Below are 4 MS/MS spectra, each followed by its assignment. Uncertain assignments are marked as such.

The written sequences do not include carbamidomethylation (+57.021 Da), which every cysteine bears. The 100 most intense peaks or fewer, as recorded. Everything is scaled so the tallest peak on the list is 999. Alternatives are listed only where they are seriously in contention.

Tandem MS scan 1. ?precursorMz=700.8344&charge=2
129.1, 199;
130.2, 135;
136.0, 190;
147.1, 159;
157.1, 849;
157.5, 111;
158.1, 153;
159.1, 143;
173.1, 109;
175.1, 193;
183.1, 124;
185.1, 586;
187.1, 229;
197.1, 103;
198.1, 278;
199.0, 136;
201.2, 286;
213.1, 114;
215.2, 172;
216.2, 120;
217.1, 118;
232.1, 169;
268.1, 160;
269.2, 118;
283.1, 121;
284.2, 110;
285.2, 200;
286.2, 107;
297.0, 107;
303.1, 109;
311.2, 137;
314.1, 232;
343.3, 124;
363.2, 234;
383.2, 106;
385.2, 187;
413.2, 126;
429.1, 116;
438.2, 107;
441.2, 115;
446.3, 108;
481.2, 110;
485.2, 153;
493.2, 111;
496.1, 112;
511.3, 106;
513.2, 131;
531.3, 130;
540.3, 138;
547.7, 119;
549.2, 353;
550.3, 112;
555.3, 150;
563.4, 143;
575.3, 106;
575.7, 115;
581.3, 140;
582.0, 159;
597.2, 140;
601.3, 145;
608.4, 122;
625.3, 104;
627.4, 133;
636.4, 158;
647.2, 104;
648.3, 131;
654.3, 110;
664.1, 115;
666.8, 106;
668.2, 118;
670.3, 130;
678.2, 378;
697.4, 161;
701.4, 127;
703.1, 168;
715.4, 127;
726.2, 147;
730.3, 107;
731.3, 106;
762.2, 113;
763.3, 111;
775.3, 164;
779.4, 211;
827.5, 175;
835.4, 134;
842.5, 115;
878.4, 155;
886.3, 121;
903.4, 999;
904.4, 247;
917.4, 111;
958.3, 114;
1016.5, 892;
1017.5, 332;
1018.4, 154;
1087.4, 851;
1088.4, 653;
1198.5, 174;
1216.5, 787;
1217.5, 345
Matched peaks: 129.1 (a1 or y1-H2O), 147.1 (y1), 297.0 (y2-NH3), 314.1 (y2), 383.2 (b3), 429.1 (y3), 540.3 (y4-NH3), 601.3 (b5), 730.3 (b6), 827.5 (b7-NH3), 1087.4 (b9), 1088.4 (b9 M+1)
Match: RLIMSENKDS[Phospho]K (confidence 70%)

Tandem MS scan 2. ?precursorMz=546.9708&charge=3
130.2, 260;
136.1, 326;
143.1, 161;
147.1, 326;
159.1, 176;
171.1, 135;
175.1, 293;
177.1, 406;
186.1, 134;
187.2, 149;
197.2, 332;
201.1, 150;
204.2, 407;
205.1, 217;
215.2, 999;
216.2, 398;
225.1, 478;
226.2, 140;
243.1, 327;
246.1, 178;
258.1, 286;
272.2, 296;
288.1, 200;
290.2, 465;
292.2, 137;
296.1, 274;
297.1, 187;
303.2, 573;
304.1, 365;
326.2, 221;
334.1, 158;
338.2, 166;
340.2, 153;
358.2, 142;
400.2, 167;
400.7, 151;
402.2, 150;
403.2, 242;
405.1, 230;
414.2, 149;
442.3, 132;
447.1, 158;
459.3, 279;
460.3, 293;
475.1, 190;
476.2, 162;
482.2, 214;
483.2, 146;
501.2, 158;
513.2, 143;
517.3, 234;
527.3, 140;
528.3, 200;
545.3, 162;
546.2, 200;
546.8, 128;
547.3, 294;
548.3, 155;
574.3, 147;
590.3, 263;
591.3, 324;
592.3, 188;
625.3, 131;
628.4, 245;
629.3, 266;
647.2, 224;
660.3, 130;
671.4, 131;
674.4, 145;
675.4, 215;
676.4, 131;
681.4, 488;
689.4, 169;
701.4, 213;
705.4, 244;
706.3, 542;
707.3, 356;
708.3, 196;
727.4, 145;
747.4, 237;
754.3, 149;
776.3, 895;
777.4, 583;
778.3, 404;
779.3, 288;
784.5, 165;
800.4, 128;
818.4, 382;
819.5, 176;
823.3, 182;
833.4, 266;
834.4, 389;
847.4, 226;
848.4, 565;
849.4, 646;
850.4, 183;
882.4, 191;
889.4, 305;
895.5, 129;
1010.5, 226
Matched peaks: -
Match: no peptide assigned

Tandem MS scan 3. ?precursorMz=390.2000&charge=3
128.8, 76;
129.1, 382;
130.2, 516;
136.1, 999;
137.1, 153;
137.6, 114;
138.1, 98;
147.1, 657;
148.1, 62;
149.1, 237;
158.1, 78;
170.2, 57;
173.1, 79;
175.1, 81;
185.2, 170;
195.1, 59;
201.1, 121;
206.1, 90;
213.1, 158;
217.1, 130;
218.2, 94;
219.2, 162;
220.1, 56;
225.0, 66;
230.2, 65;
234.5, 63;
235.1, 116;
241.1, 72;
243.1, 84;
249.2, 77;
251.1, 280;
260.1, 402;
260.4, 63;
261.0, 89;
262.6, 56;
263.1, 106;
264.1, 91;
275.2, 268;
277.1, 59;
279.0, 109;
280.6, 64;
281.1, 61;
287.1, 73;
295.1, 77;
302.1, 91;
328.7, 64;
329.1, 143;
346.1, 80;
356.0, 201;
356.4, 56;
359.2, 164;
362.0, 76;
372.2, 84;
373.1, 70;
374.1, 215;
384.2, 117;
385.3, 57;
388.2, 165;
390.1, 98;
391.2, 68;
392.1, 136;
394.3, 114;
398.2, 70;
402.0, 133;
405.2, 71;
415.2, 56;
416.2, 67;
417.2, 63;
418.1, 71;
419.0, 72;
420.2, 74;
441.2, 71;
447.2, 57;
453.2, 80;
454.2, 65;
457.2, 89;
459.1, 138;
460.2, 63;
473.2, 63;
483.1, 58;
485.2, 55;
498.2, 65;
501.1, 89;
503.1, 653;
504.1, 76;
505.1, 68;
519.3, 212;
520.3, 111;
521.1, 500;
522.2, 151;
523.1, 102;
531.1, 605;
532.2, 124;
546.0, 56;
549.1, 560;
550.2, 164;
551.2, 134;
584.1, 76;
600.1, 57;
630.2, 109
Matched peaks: 136.1 (imm(Y)), 147.1 (y1), 243.1 (y2-NH3 or b5-H2O 2+), 260.1 (y2), 287.1 (b3), 388.2 (y3 or b4), 503.1 (b5 or y4), 549.1 (y9 2+)
Match: AKSTDYDQIK (confidence 40%)

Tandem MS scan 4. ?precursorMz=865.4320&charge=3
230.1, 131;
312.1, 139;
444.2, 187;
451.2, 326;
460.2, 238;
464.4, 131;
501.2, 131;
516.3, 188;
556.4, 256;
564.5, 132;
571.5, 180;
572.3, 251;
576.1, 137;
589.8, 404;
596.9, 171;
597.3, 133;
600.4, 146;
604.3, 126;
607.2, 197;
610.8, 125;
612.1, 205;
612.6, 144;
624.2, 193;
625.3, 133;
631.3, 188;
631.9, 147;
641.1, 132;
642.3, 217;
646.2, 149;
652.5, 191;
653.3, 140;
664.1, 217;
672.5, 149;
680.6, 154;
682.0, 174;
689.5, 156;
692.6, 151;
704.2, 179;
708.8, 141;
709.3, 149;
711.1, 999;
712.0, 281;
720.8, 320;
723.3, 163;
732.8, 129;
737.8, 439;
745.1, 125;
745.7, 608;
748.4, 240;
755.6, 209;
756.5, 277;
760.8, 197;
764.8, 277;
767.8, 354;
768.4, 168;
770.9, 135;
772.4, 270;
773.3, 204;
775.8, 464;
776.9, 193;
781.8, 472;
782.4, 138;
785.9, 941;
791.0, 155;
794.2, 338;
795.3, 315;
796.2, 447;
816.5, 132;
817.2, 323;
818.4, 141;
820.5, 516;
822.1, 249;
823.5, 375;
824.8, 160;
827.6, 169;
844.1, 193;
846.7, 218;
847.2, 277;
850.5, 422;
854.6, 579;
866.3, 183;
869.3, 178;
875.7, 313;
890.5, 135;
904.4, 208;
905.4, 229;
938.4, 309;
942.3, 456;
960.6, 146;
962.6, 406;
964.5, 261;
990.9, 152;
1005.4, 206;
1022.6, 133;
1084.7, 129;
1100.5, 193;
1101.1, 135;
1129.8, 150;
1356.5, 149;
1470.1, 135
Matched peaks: -
Match: unidentified

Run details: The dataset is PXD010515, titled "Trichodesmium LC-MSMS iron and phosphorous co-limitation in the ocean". Source species: Trichodesmium erythraeum IMS101. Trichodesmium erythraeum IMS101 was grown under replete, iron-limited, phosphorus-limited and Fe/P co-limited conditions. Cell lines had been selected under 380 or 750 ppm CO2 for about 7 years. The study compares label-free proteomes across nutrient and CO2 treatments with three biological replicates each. The peptides come from proteins digested with trypsin. The spectra were recorded on Orbitrap Fusion. Fragments were measured at unit resolution, so match them within 0.5 m/z.